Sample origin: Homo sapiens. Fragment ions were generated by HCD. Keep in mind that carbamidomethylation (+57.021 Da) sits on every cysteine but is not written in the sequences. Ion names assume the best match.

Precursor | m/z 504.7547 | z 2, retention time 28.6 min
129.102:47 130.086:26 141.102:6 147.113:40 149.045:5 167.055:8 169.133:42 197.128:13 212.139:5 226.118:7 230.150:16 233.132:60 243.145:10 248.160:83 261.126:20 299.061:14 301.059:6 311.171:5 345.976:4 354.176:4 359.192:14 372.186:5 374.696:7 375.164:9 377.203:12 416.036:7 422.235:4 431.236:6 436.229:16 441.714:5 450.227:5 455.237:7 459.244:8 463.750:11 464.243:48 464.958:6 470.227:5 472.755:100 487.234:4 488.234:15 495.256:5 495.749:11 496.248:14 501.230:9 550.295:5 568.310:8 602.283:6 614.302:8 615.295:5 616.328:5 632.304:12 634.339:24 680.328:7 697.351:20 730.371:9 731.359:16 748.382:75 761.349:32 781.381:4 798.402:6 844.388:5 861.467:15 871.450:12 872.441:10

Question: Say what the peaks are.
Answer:
y1 +K	147.113
y2 +T	248.160
y3 +E	377.203
y5 +KE	634.339
y6 +N	748.382
y6 2+	374.696
y7 +L	861.467
y7 2+	431.236
b2 +M[Oxidation]L	261.126
b5 +NKE	632.304
b6 +E	761.349
y1-H2O	129.102
y1-NH3	130.086
y2-H2O	230.150
y3-H2O	359.192
y4-H2O	488.234
y5-H2O	616.328
y6-H2O	730.371
y6-NH3	731.359
y7-H2O 2+	422.235
b2-CH4SO	197.128
b3-CH4SO	311.171
b5-CH4SO	568.310
b6-CH4SO	697.351
b7-CH4SO	798.402
b7-H2O	844.388
a2	233.132
prec-CH4SO 2+	472.755
prec-H2O 2+	495.749
NK internal	243.145
NKE-H2O internal	354.176
NKE internal	372.186
NKEE internal	501.230

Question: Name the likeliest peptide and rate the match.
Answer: M[Oxidation]LNKEETK
ID confidence: 99%

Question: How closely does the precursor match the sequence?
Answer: That is an error of -0.9 ppm, since the calculated m/z is 504.7551.

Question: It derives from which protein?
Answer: CD40 ligand (CD40LG, P29965), residues 99 to 106.